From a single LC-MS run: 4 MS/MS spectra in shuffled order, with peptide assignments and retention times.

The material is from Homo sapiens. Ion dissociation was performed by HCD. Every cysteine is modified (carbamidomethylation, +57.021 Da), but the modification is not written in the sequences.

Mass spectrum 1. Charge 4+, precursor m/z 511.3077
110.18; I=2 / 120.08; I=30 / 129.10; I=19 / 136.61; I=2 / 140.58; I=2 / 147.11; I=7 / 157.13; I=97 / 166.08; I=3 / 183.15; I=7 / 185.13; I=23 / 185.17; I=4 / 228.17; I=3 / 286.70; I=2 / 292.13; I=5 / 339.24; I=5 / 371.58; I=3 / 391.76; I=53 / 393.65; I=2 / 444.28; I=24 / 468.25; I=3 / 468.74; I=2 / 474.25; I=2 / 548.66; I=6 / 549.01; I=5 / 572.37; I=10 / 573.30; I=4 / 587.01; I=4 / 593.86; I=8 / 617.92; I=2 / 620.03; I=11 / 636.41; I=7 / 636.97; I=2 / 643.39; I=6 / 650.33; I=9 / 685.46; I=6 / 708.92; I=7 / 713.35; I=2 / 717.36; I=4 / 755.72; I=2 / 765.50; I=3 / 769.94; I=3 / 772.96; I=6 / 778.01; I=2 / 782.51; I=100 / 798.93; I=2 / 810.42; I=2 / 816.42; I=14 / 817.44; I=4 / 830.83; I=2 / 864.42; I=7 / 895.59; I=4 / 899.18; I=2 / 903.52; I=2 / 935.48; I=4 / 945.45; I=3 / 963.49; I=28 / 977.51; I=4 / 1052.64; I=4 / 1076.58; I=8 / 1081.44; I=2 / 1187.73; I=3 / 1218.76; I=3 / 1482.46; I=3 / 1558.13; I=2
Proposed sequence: AIVDVKMVSGFIPLKPTVK (prob. 99%)
What each peak is:
110.18; I=2 ? / 120.08; I=30 imm. F / 129.10; I=19 y1-H2O / 136.61; I=2 ? / 140.58; I=2 ? / 147.11; I=7 y1 / 157.13; I=97 a2 / 166.08; I=3 ? / 183.15; I=7 ? / 185.13; I=23 b2 / 185.17; I=4 ? / 228.17; I=3 ? / 286.70; I=2 ? / 292.13; I=5 int(SGF) / 339.24; I=5 int(PLK) / 371.58; I=3 ? / 391.76; I=53 y7^2 / 393.65; I=2 ? / 444.28; I=24 y4 / 468.25; I=3 ? / 468.74; I=2 ? / 474.25; I=2 ? / 548.66; I=6 y15^3 / 549.01; I=5 ? / 572.37; I=10 y5 / 573.30; I=4 ? / 587.01; I=4 y16^3 / 593.86; I=8 y11^2 / 617.92; I=2 ? / 620.03; I=11 y17^3 / 636.41; I=7 int(PLKPTV) / 636.97; I=2 ? / 643.39; I=6 y12^2 / 650.33; I=9 ? / 685.46; I=6 y6 / 708.92; I=7 y13^2 / 713.35; I=2 ? / 717.36; I=4 ? / 755.72; I=2 ? / 765.50; I=3 ? / 769.94; I=3 ? / 772.96; I=6 y14^2 / 778.01; I=2 ? / 782.51; I=100 y7 / 798.93; I=2 ? / 810.42; I=2 ? / 816.42; I=14 ? / 817.44; I=4 ? / 830.83; I=2 ? / 864.42; I=7 ? / 895.59; I=4 y8 / 899.18; I=2 ? / 903.52; I=2 ? / 935.48; I=4 ? / 945.45; I=3 ? / 963.49; I=28 ? / 977.51; I=4 ? / 1052.64; I=4 ? / 1076.58; I=8 ? / 1081.44; I=2 ? / 1187.73; I=3 ? / 1218.76; I=3 ? / 1482.46; I=3 ? / 1558.13; I=2 ?
Retention time: 54.7 min

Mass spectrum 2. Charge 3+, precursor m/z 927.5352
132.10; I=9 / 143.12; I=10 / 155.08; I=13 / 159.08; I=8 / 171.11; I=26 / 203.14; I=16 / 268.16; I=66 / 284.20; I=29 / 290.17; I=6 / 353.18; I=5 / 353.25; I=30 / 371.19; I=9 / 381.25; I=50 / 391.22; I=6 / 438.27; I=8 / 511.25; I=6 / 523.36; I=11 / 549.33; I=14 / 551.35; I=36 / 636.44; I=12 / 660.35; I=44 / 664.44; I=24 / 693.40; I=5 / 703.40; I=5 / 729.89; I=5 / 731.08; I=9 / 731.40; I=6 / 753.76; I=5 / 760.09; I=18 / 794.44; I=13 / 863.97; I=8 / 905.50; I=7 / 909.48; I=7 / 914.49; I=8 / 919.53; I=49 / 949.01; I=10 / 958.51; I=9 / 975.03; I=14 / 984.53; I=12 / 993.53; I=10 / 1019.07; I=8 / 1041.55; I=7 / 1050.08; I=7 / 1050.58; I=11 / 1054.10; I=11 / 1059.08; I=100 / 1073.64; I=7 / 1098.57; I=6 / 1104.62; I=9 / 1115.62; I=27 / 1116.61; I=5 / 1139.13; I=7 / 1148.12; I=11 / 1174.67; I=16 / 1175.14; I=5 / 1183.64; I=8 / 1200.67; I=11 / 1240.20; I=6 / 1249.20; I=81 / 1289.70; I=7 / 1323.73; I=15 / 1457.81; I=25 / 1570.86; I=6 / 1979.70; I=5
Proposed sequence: GLLPGLLPAPADKLTPKGPGQVPTATSAL (prob. 99%)
What each peak is:
132.10; I=9 y1 / 143.12; I=10 a2 / 155.08; I=13 int(PG) / 159.08; I=8 int(SA) / 171.11; I=26 b2 / 203.14; I=16 y2 / 268.16; I=66 int(LPG) / 284.20; I=29 b3 / 290.17; I=6 y3 / 353.18; I=5 ? / 353.25; I=30 a4 / 371.19; I=9 int(PTAT) / 381.25; I=50 b4 / 391.22; I=6 y4 / 438.27; I=8 b5 / 511.25; I=6 ? / 523.36; I=11 a6 / 549.33; I=14 int(PGLLPA) / 551.35; I=36 b6 / 636.44; I=12 a7 / 660.35; I=44 y7 / 664.44; I=24 b7 / 693.40; I=5 ? / 703.40; I=5 ? / 729.89; I=5 ? / 731.08; I=9 ? / 731.40; I=6 ? / 753.76; I=5 ? / 760.09; I=18 ? / 794.44; I=13 ? / 863.97; I=8 ? / 905.50; I=7 ? / 909.48; I=7 ? / 914.49; I=8 ? / 919.53; I=49 ? / 949.01; I=10 ? / 958.51; I=9 ? / 975.03; I=14 y20^2 / 984.53; I=12 ? / 993.53; I=10 ? / 1019.07; I=8 ? / 1041.55; I=7 y11 / 1050.08; I=7 y22-H2O^2 / 1050.58; I=11 y22-NH3^2 / 1054.10; I=11 ? / 1059.08; I=100 y22^2 / 1073.64; I=7 ? / 1098.57; I=6 y12 / 1104.62; I=9 ? / 1115.62; I=27 y23^2 / 1116.61; I=5 ? / 1139.13; I=7 ? / 1148.12; I=11 ? / 1174.67; I=16 ? / 1175.14; I=5 ? / 1183.64; I=8 ? / 1200.67; I=11 y25^2 / 1240.20; I=6 y26-H2O^2 / 1249.20; I=81 y26^2 / 1289.70; I=7 ? / 1323.73; I=15 y14 / 1457.81; I=25 ? / 1570.86; I=6 ? / 1979.70; I=5 ?
Retention time: 58.9 min

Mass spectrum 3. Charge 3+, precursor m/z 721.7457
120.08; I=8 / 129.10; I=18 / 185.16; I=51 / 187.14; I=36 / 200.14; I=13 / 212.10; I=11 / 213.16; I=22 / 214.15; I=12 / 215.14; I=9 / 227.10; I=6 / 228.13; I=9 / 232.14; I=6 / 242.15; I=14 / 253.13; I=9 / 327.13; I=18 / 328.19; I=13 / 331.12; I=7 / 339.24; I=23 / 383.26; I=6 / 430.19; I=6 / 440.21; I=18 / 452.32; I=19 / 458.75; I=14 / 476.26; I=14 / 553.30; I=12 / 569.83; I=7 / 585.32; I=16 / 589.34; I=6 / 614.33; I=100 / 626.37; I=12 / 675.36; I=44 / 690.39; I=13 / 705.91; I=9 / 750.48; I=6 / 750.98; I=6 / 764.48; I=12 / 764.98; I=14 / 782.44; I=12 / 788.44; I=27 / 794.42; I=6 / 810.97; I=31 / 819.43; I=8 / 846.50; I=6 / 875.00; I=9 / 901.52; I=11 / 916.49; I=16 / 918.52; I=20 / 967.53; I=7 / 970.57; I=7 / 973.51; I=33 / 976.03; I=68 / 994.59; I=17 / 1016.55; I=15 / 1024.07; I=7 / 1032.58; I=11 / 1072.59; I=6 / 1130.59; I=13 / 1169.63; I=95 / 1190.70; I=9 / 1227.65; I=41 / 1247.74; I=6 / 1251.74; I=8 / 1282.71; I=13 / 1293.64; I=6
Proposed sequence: VLDSGAPIKIPVGPETLGRIM (prob. 99%)
What each peak is:
120.08; I=8 ? / 129.10; I=18 ? / 185.16; I=51 a2 / 187.14; I=36 int(TL-CO) / 200.14; I=13 ? / 212.10; I=11 ? / 213.16; I=22 b2 / 214.15; I=12 ? / 215.14; I=9 int(TL) / 227.10; I=6 int(PE) / 228.13; I=9 ? / 232.14; I=6 ? / 242.15; I=14 ? / 253.13; I=9 ? / 327.13; I=18 ? / 328.19; I=13 b3 / 331.12; I=7 int(DSGA) / 339.24; I=23 int(PIK) / 383.26; I=6 ? / 430.19; I=6 ? / 440.21; I=18 ? / 452.32; I=19 int(PIKI) / 458.75; I=14 y8^2 / 476.26; I=14 y4 / 553.30; I=12 ? / 569.83; I=7 ? / 585.32; I=16 y11^2 / 589.34; I=6 y5 / 614.33; I=100 ? / 626.37; I=12 ? / 675.36; I=44 ? / 690.39; I=13 y6 / 705.91; I=9 y13^2 / 750.48; I=6 ? / 750.98; I=6 ? / 764.48; I=12 ? / 764.98; I=14 ? / 782.44; I=12 ? / 788.44; I=27 ? / 794.42; I=6 ? / 810.97; I=31 y15^2 / 819.43; I=8 y7 / 846.50; I=6 y16^2 / 875.00; I=9 y17^2 / 901.52; I=11 ? / 916.49; I=16 y8 / 918.52; I=20 y18^2 / 967.53; I=7 y19-NH3^2 / 970.57; I=7 ? / 973.51; I=33 y9 / 976.03; I=68 y19^2 / 994.59; I=17 b10 / 1016.55; I=15 ? / 1024.07; I=7 y20-NH3^2 / 1032.58; I=11 y20^2 / 1072.59; I=6 y10 / 1130.59; I=13 ? / 1169.63; I=95 y11 / 1190.70; I=9 b12 / 1227.65; I=41 ? / 1247.74; I=6 b13 / 1251.74; I=8 ? / 1282.71; I=13 y12 / 1293.64; I=6 ?
Retention time: 58.5 min

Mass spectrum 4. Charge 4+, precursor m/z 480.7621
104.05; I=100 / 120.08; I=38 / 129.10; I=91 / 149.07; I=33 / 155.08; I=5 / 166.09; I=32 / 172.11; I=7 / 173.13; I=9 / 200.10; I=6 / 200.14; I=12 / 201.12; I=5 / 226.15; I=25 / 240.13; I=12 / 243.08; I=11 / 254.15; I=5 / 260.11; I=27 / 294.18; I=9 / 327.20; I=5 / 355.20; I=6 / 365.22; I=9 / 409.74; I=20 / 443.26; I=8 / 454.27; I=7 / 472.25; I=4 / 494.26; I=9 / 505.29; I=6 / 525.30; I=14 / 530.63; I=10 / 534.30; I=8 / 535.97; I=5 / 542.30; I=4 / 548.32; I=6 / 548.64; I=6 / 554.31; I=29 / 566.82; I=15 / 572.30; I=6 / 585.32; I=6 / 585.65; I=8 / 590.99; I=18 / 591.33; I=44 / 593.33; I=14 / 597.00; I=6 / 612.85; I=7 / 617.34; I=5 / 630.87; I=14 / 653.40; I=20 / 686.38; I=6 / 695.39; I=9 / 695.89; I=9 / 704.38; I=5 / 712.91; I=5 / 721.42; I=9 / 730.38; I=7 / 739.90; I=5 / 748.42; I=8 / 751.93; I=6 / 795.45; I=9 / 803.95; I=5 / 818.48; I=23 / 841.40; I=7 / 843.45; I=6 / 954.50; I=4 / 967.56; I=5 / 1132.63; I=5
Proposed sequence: MQASIEKGGSLPKVEAKF (prob. 99%)
What each peak is:
104.05; I=100 imm. M / 120.08; I=38 imm. F / 129.10; I=91 ? / 149.07; I=33 ? / 155.08; I=5 ? / 166.09; I=32 y1 / 172.11; I=7 int(QA-CO) / 173.13; I=9 int(SI-CO) / 200.10; I=6 int(QA) / 200.14; I=12 int(AK) / 201.12; I=5 int(SI) / 226.15; I=25 int(PK) / 240.13; I=12 ? / 243.08; I=11 b2-NH3 / 254.15; I=5 ? / 260.11; I=27 b2 / 294.18; I=9 y2 / 327.20; I=5 ? / 355.20; I=6 int(GSLP) / 365.22; I=9 y3 / 409.74; I=20 y7^2 / 443.26; I=8 ? / 454.27; I=7 int(PKVE) / 472.25; I=4 ? / 494.26; I=9 y4 / 505.29; I=6 ? / 525.30; I=14 int(PKVEA) / 530.63; I=10 y15^3 / 534.30; I=8 ? / 535.97; I=5 ? / 542.30; I=4 ? / 548.32; I=6 ? / 548.64; I=6 ? / 554.31; I=29 y16^3 / 566.82; I=15 y11^2 / 572.30; I=6 ? / 585.32; I=6 ? / 585.65; I=8 b17^3 / 590.99; I=18 ? / 591.33; I=44 ? / 593.33; I=14 y5 / 597.00; I=6 y17^3 / 612.85; I=7 ? / 617.34; I=5 ? / 630.87; I=14 y12^2 / 653.40; I=20 int(PKVEAK) / 686.38; I=6 y13-H2O^2 / 695.39; I=9 y13^2 / 695.89; I=9 y13^2 13C / 704.38; I=5 ? / 712.91; I=5 ? / 721.42; I=9 y6 / 730.38; I=7 ? / 739.90; I=5 ? / 748.42; I=8 ? / 751.93; I=6 y14^2 / 795.45; I=9 y15^2 / 803.95; I=5 ? / 818.48; I=23 y7 / 841.40; I=7 ? / 843.45; I=6 ? / 954.50; I=4 ? / 967.56; I=5 ? / 1132.63; I=5 y11
Retention time: 39.2 min